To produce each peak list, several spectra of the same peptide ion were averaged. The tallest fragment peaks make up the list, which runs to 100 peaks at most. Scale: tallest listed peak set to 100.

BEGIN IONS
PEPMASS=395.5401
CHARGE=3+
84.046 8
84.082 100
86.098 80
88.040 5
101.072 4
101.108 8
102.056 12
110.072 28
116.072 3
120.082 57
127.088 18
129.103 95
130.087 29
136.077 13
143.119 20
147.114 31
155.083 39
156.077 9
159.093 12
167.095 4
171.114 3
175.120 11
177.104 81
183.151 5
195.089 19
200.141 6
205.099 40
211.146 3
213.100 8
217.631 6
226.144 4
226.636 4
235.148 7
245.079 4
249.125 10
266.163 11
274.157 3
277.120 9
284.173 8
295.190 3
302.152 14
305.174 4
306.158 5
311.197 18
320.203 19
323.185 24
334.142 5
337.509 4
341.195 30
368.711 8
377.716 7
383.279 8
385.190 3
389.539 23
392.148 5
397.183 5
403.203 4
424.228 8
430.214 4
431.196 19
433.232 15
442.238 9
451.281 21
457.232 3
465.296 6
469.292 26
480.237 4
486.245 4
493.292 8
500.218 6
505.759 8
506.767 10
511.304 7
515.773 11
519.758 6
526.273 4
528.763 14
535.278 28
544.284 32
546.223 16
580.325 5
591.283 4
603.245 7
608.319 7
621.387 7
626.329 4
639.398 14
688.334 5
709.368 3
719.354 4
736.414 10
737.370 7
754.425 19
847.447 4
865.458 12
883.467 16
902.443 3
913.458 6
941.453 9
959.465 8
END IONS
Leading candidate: PGFEDGIKGHK, 0.99
Modified residues: none | Theoretical neutral mass: 1183.5986 Da | Protein's organism: Escherichia coli | Order not shown by the fragments: none
Peaks accounted for: 84.046 -> imm(E-H2O) | 84.082 -> imm(K-NH3) | 86.098 -> imm(L/I) | 88.040 -> imm(D) | 101.108 -> imm(K) | 102.056 -> imm(E) | 110.072 -> imm(H) | 120.082 -> imm(F) | 127.088 -> a2 | 129.103 -> y1-H2O | 130.087 -> y1-NH3 | 143.119 -> internal GI-CO | 147.114 -> y1 | 155.083 -> b2 | 167.095 -> internal GH-CO | 171.114 -> internal GI | 177.104 -> internal GF-CO | 195.089 -> internal GH | 205.099 -> internal GF | 226.636 -> y4-NH3^2 | 235.148 -> y4^2 | 245.079 -> internal ED | 249.125 -> internal FE-CO | 266.163 -> y2-H2O | 274.157 -> a3 | 277.120 -> internal FE | 284.173 -> y2 | 302.152 -> b3 | 320.203 -> y6^2 | 323.185 -> y3-H2O | 334.142 -> internal GFE | 341.195 -> y3 | 368.711 -> y7-H2O^2 | 377.716 -> y7^2 | 389.539 -> prec-H2O^3 | 392.148 -> internal FED | 403.203 -> a4 | 431.196 -> b4 | 433.232 -> y8-H2O^2 | 442.238 -> y8^2 | 451.281 -> y4-H2O | 469.292 -> y4 | 506.767 -> y9-H2O^2 | 515.773 -> y9^2 | 519.758 -> b10^2 | 535.278 -> y10-H2O^2 | 544.284 -> y10^2 | 546.223 -> b5 | 603.245 -> b6 | 639.398 -> y6 | 736.414 -> y7-H2O | 754.425 -> y7 | 865.458 -> y8-H2O | 883.467 -> y8

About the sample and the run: Derived from Escherichia coli. Dissociation method: HCD.